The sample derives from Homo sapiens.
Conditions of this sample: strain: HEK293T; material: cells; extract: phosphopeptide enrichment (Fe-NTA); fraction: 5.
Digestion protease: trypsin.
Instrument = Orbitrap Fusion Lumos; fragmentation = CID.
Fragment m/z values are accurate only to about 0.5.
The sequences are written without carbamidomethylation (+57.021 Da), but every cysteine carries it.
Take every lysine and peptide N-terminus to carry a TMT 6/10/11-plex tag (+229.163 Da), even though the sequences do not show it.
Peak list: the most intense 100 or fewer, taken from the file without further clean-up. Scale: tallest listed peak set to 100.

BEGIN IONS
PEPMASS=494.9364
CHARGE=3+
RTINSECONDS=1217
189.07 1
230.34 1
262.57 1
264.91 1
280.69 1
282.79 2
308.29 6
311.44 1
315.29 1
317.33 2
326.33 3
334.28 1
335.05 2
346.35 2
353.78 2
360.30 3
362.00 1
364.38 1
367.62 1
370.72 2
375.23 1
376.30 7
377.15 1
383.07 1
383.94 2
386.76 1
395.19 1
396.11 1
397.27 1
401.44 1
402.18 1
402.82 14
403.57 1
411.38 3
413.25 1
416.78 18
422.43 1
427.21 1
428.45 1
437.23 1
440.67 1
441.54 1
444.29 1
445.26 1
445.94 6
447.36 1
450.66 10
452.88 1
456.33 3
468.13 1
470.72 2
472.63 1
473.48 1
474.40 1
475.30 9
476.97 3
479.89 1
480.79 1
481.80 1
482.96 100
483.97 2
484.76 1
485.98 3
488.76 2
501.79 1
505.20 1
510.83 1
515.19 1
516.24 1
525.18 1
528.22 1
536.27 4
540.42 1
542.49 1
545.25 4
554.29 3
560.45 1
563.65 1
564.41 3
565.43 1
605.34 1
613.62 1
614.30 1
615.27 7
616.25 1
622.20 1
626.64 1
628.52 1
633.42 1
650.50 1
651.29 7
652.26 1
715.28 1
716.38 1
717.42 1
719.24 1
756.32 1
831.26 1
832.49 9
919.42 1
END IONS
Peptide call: QS[Phospho]PPISTSK
Posterior probability: 90%
Alternative assignments: none found
Mods: phosphorylation on S2; Formula: C56[13C]8H110N13[15N]2O22P; Calculated mass: 1481.7897 Da; Share of listed intensity explained: 21%; Bonds covered: 4 of 8; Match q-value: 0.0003; Protein: Dual specificity protein kinase TTK (TTK, P33981); Precursor neutral mass: 1481.787 Da; Order not fixed by the main ion series: Q1-P4, T7-S8
Peak identities:
317.33	y4-H2O++
326.33	y4++
360.30	b4++
376.30	y1
377.15	y1 M+1
411.38	b6-H3PO4++
416.78	b5++
545.25	b8-H2O++
564.41	y3
565.43	y3 M+1
651.29	y4
652.26	y4 M+1
832.49	b5